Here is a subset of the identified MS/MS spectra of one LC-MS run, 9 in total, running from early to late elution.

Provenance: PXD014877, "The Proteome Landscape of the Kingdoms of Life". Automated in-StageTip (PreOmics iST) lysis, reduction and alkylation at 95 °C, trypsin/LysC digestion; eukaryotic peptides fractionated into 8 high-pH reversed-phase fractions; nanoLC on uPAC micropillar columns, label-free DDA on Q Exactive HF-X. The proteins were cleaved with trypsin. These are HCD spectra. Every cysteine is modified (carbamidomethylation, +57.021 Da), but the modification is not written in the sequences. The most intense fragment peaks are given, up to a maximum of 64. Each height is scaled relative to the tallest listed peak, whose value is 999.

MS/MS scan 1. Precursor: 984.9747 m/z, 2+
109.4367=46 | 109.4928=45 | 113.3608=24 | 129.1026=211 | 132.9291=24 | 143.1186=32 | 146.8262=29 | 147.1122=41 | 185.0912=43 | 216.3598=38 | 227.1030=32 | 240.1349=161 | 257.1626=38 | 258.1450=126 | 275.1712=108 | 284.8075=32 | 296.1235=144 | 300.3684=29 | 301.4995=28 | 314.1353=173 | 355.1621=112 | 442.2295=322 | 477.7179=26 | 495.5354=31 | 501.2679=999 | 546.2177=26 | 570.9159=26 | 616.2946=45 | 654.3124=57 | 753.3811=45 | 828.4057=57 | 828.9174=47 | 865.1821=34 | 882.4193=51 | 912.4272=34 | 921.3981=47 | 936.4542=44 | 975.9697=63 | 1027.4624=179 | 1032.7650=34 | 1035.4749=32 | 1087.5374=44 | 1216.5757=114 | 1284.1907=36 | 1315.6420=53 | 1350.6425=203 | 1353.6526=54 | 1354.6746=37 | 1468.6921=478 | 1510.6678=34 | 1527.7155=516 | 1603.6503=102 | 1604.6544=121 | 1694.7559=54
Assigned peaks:
- y1-H2O+, 129.10
- y1+, 147.11
- b2+, 185.09
- internal PE, 227.10
- y2-H2O+, 257.16
- y2-NH3+, 258.15
- y2+, 275.17
- b3-H2O+, 296.12
- b3+, 314.14
- internal PEQ, 355.16
- b4+, 442.23
- y4+, 501.27
- y5+, 616.29
- b6+, 654.31
- b7+, 753.38
- y14++, 828.41
- b8+, 882.42
- y16++, 936.45
- precursor-H2O++, 975.97
- y9+, 1087.54
- y10+, 1216.58
- y11+, 1315.64
- b12+, 1353.65
- b13+, 1468.69
- y13-NH3+, 1510.67
- y13+, 1527.72
- b15+, 1694.76
Interpretation: PSEKPDVEQTELDPEQK 99%
Chemical formula: C83H133N21O34
Theoretical neutral mass: 1967.9324 Da
Error: +1.3 ppm
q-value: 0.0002
Species: Gallus gallus
Measured neutral mass: 1967.935 Da

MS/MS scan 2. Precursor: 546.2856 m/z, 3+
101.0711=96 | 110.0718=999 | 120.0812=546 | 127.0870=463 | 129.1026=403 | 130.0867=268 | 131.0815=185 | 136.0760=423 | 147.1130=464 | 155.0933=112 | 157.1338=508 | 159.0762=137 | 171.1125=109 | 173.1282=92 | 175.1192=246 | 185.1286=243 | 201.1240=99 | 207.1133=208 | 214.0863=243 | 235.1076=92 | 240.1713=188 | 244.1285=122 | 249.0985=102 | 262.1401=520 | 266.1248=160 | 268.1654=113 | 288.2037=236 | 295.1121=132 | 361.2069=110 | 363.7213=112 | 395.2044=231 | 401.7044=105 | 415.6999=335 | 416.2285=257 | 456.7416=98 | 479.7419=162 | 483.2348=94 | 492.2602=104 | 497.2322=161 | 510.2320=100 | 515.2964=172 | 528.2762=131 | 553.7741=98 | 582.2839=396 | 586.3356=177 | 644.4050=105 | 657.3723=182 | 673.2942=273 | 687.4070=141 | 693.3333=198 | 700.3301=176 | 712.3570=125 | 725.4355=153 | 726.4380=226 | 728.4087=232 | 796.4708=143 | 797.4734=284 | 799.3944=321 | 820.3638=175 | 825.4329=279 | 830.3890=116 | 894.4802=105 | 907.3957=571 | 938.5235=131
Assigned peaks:
- imm Q, 101.07
- imm H, 110.07
- y1-H2O+, 129.10
- y1-NH3+, 130.09
- imm Y, 136.08
- y1+, 147.11
- y2-H2O+, 244.13
- b2-NH3+, 249.10
- y2+, 262.14
- b2+, 266.12
- y3+, 361.21
- b7++, 415.70
- b8++, 497.23
- b9++, 553.77
- b10++, 582.28
- y6+, 644.41
- b6+, 693.33
- b7+, 830.39
Interpretation: HQAQIDHYLGLVN[+0.9840]K 99%
Chemical formula: C73H113N21O22
Theoretical neutral mass: 1635.8369 Da
Error: -1.2 ppm
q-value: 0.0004
Measured neutral mass: 1635.835 Da

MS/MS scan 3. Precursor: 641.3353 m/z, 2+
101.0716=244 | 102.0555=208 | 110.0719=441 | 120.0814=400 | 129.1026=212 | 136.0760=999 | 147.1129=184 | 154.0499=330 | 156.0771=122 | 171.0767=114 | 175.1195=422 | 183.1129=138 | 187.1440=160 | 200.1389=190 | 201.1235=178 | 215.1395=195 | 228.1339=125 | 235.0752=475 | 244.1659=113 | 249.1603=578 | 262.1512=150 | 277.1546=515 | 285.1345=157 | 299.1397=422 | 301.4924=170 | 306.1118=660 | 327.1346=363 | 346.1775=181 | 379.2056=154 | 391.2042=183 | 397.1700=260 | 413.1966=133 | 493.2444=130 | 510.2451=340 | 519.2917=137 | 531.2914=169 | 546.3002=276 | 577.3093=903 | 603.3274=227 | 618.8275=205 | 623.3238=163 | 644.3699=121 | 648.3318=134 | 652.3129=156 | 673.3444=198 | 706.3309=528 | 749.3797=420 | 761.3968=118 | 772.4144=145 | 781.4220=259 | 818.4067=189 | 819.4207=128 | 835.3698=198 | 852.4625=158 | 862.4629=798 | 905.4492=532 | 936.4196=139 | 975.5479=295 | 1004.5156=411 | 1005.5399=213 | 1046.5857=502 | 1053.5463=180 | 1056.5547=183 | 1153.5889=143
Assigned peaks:
- imm E, 102.06
- b2-CH4SO+, 171.08
- y1+, 175.12
- b2+, 235.08
- y2+, 262.15
- b3+, 306.11
- y5+, 519.29
- y6+, 648.33
- y7+, 749.38
- y8+, 862.46
- y9+, 975.55
- y10+, 1046.59
Interpretation: SM[+15.9949]AILTELGSSR selected as M+1 90%
Chemical formula: C52H93N15O20S
Theoretical neutral mass: 1279.6442 Da
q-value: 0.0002
Species: Gallus gallus
Measured neutral mass: 1280.656 Da (M+1 peak)

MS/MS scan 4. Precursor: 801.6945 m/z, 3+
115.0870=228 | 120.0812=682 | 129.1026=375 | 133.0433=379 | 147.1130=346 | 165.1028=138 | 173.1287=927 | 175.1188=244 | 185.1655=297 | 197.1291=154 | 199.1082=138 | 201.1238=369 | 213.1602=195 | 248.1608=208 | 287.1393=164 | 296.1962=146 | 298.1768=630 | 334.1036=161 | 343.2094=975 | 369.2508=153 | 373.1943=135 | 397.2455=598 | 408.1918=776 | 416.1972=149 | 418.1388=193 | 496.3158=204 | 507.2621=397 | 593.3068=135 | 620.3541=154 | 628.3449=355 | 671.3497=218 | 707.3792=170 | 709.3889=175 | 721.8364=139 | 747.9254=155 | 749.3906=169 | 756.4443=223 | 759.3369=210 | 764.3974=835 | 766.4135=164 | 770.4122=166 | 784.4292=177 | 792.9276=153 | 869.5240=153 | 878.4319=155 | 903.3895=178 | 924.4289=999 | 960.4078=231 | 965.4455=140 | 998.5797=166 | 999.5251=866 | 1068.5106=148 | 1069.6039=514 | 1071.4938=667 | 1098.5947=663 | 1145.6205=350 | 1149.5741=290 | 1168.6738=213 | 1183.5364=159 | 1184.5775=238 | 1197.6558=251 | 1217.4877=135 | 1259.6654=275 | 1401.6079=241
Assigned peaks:
- imm F, 120.08
- y1-H2O+, 129.10
- imm C(cam), 133.04
- y1+, 147.11
- a2+, 185.17
- b2+, 213.16
- y2+, 248.16
- b3+, 373.19
- y3+, 408.19
- internal CEQ, 418.14
- y4+, 507.26
- y5+, 620.35
- y6+, 707.38
- b6+, 759.34
- y7+, 764.40
- b8+, 903.39
- y8+, 924.43
- b9+, 960.41
- y9+, 1071.49
- y10+, 1184.58
- b11+, 1217.49
Interpretation: IVCEQEGSGPCLFCGSLVCTK selected as M+2 99%
Chemical formula: C99H161N27O34S4
Theoretical neutral mass: 2400.0582 Da
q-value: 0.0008
Species: Gallus gallus
Measured neutral mass: 2402.062 Da (M+2 peak)

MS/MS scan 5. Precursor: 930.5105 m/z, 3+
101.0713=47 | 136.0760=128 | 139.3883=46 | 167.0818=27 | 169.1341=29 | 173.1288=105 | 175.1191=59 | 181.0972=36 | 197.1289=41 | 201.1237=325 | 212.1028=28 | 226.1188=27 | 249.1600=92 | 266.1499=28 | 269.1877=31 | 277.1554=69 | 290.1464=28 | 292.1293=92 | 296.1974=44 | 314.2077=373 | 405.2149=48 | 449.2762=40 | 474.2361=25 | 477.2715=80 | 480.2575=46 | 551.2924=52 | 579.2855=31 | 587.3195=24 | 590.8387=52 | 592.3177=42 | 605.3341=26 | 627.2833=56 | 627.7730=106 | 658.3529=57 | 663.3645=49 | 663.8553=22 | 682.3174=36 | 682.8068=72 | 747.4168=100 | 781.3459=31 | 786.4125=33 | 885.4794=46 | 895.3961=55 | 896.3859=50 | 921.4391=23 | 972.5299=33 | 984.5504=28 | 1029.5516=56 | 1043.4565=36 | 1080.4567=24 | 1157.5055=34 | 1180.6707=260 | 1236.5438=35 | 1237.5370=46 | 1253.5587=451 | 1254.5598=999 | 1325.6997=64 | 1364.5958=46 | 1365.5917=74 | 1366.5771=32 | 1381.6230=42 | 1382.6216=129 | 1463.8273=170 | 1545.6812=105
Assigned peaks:
- imm Q, 101.07
- y1+, 175.12
- internal GPG, 212.10
- b3-H2O+, 226.12
- internal VPV, 296.20
- b5+, 480.26
- b6+, 551.29
- y11++, 590.84
- b14++, 592.32
- y6+, 658.35
- b8+, 747.42
- y7+, 786.41
- y8+, 885.48
- b11+, 972.53
- y9+, 984.55
- b12+, 1029.55
- y11+, 1180.67
- b16+, 1325.70
- y14+, 1463.83
Interpretation: GVSHVAPVPGAGPGAAPSVPVVVQGPELSR selected as M+1 90%
Chemical formula: C124H202N36O37
Theoretical neutral mass: 2787.5032 Da
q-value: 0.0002
Species: Gallus gallus
Measured neutral mass: 2788.510 Da (M+1 peak)

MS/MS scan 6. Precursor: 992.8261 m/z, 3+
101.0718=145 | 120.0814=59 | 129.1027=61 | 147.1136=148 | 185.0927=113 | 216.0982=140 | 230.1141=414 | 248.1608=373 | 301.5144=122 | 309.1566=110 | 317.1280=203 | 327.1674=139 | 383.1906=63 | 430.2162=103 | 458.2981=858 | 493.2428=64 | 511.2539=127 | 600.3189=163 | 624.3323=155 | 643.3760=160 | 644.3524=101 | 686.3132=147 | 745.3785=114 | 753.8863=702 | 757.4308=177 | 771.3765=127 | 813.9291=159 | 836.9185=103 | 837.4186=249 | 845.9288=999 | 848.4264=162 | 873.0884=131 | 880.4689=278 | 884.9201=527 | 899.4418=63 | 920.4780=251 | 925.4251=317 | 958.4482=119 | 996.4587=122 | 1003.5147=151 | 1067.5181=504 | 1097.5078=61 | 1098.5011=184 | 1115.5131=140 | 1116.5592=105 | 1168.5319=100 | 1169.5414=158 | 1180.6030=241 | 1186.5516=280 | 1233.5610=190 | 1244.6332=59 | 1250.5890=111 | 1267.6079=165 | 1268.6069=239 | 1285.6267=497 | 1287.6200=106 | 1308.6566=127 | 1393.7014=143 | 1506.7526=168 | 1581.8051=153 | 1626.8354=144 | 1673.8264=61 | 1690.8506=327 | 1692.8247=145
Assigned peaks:
- imm Q, 101.07
- y1-H2O+, 129.10
- y1+, 147.11
- internal PS, 185.09
- internal QT, 230.11
- y2+, 248.16
- internal PTQ-H2O, 309.16
- b3+, 317.13
- internal PTQ, 327.17
- internal DAVP, 383.19
- b4+, 430.22
- y4+, 458.30
- internal PSPTQ, 511.25
- b6+, 600.32
- internal PSPTQI, 624.33
- y6+, 643.38
- y13-NH3++, 745.38
- y13++, 753.89
- y7+, 757.43
- b8+, 771.38
- y15-CH4SO++, 813.93
- y15-H2O++, 836.92
- y15-NH3++, 837.42
- y15++, 845.93
- b9+, 899.44
- y8+, 920.48
- y9+, 1067.52
- b11-H2O+, 1097.51
- b11-NH3+, 1098.50
- b11+, 1115.51
- b12-H2O+, 1168.53
- b12-NH3+, 1169.54
- y10+, 1180.60
- b12+, 1186.55
- b13-H2O+, 1267.61
- b13-NH3+, 1268.61
- b13+, 1285.63
- y11+, 1308.66
- y13+, 1506.75
- y15-NH3+, 1673.83
- y15+, 1690.85
Interpretation: MGQLGLGNQTDAVPSPTQIM[+15.9949]YNGQPITK selected as M+1 99%
Chemical formula: C127H207N35O43S2
Theoretical neutral mass: 2974.4528 Da
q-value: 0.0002
Measured neutral mass: 2975.456 Da (M+1 peak)

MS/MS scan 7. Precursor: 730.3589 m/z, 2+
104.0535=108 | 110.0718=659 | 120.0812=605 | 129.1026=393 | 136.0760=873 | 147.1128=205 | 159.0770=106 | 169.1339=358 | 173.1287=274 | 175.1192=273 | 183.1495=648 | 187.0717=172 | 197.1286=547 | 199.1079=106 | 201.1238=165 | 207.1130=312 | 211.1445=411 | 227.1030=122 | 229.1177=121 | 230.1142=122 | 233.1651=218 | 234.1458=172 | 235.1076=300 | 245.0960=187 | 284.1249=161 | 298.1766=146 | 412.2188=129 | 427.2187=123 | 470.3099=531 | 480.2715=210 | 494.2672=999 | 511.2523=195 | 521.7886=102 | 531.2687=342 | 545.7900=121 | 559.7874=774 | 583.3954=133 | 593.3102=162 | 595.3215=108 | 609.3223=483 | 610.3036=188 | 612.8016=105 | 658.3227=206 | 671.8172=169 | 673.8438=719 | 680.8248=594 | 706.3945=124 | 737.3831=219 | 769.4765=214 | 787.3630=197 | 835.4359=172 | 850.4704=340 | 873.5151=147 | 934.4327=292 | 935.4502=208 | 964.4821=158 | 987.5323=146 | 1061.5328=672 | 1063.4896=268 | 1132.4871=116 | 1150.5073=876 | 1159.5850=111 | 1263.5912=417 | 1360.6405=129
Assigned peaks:
- imm F, 120.08
- y1-H2O+, 129.10
- y1+, 147.11
- a2+, 169.13
- b2+, 197.13
- y2+, 234.15
- internal PLS, 298.18
- internal PLSE, 427.22
- y4+, 511.25
- y5+, 658.32
- y11-H2O++, 671.82
- y11++, 680.82
- y6+, 787.36
- y7+, 934.43
- y9-H2O+, 1132.49
- y9+, 1150.51
- y10+, 1263.59
- y11+, 1360.64
Interpretation: VPLSEFEFSW[+3.9949]SK 90%
Chemical formula: C69H98N14O21
Theoretical neutral mass: 1458.7031 Da
Error: +0.1 ppm
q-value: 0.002
Measured neutral mass: 1458.703 Da

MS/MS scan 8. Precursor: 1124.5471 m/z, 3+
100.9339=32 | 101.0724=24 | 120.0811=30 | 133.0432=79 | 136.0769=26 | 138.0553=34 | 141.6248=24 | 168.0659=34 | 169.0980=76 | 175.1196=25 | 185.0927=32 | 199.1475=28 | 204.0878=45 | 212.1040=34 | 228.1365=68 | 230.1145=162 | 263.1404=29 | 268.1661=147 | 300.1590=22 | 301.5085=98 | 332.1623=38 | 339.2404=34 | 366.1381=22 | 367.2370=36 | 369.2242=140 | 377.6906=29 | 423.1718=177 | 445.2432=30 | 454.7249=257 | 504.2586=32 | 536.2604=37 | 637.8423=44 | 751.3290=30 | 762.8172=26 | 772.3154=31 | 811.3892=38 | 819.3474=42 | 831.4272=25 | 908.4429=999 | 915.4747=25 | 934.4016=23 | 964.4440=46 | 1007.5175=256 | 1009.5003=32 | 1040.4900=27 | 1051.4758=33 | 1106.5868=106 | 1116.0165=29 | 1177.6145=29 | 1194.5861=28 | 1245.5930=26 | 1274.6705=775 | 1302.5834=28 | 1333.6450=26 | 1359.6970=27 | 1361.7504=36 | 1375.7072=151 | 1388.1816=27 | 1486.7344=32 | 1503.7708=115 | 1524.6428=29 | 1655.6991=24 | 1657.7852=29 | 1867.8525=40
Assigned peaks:
- imm Q, 101.07
- imm C(cam), 133.04
- imm Y, 136.08
- internal PA, 169.10
- y1+, 175.12
- internal QT-H2O, 212.10
- internal VQ, 228.14
- internal QT, 230.11
- b2+, 263.14
- internal PAV, 268.17
- internal PAVV, 367.24
- y3+, 369.22
- y6++, 377.69
- b3+, 423.17
- y8++, 454.72
- y9++, 504.26
- b4+, 536.26
- y12++, 637.84
- y7+, 811.39
- y8+, 908.44
- y9+, 1007.52
- y10+, 1106.59
- y11+, 1177.61
- y12+, 1274.67
- y13+, 1375.71
- y14-NH3+, 1486.73
- y14+, 1503.77
- b16+, 1655.70
- b18+, 1867.85
Interpretation: VYCIGEGGQSMASDSLLVQTPAVVPGPCQPPR selected as M+1 90%
Chemical formula: C144H232N40O47S3
Theoretical neutral mass: 3369.6156 Da
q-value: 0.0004
Species: Gallus gallus
Measured neutral mass: 3370.619 Da (M+1 peak)

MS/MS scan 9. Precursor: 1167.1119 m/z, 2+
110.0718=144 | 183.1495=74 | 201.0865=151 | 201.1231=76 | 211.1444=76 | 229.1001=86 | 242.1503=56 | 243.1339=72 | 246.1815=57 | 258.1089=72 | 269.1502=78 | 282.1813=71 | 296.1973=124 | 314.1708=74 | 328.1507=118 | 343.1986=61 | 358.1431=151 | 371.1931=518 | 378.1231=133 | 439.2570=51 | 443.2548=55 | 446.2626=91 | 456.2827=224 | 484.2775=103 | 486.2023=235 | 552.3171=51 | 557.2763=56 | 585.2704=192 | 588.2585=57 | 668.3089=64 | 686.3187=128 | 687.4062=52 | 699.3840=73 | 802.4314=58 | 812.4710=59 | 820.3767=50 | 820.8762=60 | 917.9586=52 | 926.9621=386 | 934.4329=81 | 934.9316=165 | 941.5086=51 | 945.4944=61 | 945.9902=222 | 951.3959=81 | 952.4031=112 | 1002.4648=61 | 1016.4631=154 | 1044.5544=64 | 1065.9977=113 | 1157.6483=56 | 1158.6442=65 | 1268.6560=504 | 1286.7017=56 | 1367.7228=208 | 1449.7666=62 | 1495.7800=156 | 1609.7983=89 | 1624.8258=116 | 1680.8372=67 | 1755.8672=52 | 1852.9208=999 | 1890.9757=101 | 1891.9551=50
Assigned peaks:
- b2+, 201.12
- internal AAV, 242.15
- y2+, 246.18
- internal DAA, 258.11
- internal PLA, 282.18
- b3-H2O+, 296.20
- internal LDAA, 371.19
- b4+, 443.25
- y4+, 446.26
- y7+, 687.41
- y8+, 802.43
- y17++, 945.99
- y10+, 1044.55
- y11+, 1157.65
- y11+ 13C, 1158.64
- y12-H2O+, 1268.66
- y12+, 1286.70
- y13+, 1449.77
- y14+, 1609.80
- y15+, 1680.84
- y17+, 1890.98
Interpretation: LSLEPLACYQ[+0.9840]LELDAAVAEVK 85%; or something unlisted 15%
Chemical formula: C104H169N23O35S
Theoretical neutral mass: 2332.1872 Da
Error: +9.4 ppm
Species: Gallus gallus
Measured neutral mass: 2332.209 Da